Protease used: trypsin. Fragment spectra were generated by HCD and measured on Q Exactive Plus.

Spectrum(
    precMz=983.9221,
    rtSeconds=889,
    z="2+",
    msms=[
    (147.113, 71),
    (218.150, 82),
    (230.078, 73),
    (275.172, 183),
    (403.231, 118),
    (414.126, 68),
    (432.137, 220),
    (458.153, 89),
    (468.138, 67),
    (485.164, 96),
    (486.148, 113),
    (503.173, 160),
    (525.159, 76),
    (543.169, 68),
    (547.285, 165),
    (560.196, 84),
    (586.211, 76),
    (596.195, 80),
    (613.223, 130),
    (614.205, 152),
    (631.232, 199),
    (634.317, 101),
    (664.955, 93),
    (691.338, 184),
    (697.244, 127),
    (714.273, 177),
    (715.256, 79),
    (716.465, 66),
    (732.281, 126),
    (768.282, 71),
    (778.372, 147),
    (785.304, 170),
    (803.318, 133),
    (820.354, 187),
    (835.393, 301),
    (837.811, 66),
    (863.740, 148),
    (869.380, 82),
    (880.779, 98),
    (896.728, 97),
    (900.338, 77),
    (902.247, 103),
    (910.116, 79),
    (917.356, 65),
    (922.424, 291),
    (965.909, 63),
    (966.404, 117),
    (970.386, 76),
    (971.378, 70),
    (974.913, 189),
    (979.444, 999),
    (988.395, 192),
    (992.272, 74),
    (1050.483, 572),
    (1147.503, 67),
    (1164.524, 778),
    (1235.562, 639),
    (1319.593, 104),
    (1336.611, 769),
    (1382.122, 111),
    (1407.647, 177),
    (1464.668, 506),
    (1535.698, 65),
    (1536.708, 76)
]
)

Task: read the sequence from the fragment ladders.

Precursor m/z 983.9221 at 2+ works out to 1965.830 Da neutral mass.

y ladder, starting at 19.018 for water plus a proton, read from the C-terminus:
y1 147.113: +128.095 = K
y2 218.150: +71.037 = A
y3 275.172: +57.022 = G
y(n) 403.231: +128.059 = a gap (could be Q, or A + G, in either order)
y(n) 547.285: +144.054 = a gap (could be G + S, in either order)
y(n) 634.317: +87.032 = S
y(n) 691.338: +57.021 = G
y(n) 778.372: +87.034 = S
y(n) 835.393: +57.021 = G
y(n) 922.424: +87.031 = S
y(n) 979.444: +57.020 = G
y(n) 1050.483: +71.039 = A
y(n) 1164.524: +114.041 = N
y(n) 1235.562: +71.038 = A
y(n) 1336.611: +101.049 = T
y(n) 1407.647: +71.036 = A
y(n) 1464.668: +57.021 = G
y(n) 1535.698: +71.030 = A
Remaining mass between the last y ion and MH+: 431.14 = an unassigned stretch

For the b series, read from the N-terminus and start from a proton (1.007):
b(n) 432.137: +431.130 = an unassigned stretch
b(n) 503.173: +71.036 = A
b(n) 560.196: +57.023 = G
b(n) 631.232: +71.036 = A
b(n) 732.281: +101.049 = T
b(n) 803.318: +71.037 = A
b(n) 917.356: +114.038 = N
b(n) 988.395: +71.039 = A

From these steps alone: <431.130>AGATANAGSGSGS<144.054><128.059>GAK.

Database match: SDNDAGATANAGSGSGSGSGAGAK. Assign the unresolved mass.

431.130: SDND, 431.129 by calculation
144.054: GS, 144.053 by calculation
128.059: GA, 128.059 by calculation
Calculated mass 1965.826 Da; observed 1965.830 Da.

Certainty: almost certain
What each peak is: [(147.113, "y1"), (218.150, "y2"), (230.078, "DN internal"), (275.172, "y3"), (403.231, "y5"), (414.126, "b4-H2O"), (432.137, "b4"), (485.164, "b5-H2O"), (486.148, "b5-NH3"), (503.173, "b5"), (543.169, "b6-NH3"), (547.285, "y7"), (560.196, "b6"), (613.223, "b7-H2O"), (614.205, "b7-NH3"), (631.232, "b7"), (634.317, "y8"), (691.338, "y9"), (714.273, "b8-H2O"), (715.256, "b8-NH3"), (732.281, "b8"), (778.372, "y10"), (785.304, "b9-H2O"), (803.318, "b9"), (835.393, "y11"), (900.338, "b10-NH3"), (917.356, "b10"), (922.424, "y12"), (970.386, "b11-H2O"), (971.378, "b11-NH3"), (974.913, "p-H2O++"), (979.444, "y13"), (988.395, "b11"), (1050.483, "y14"), (1147.503, "y15-NH3"), (1164.524, "y15"), (1235.562, "y16"), (1319.593, "y17-NH3"), (1336.611, "y17"), (1407.647, "y18"), (1464.668, "y19"), (1535.698, "y20"), (1536.708, "y20 M+1")]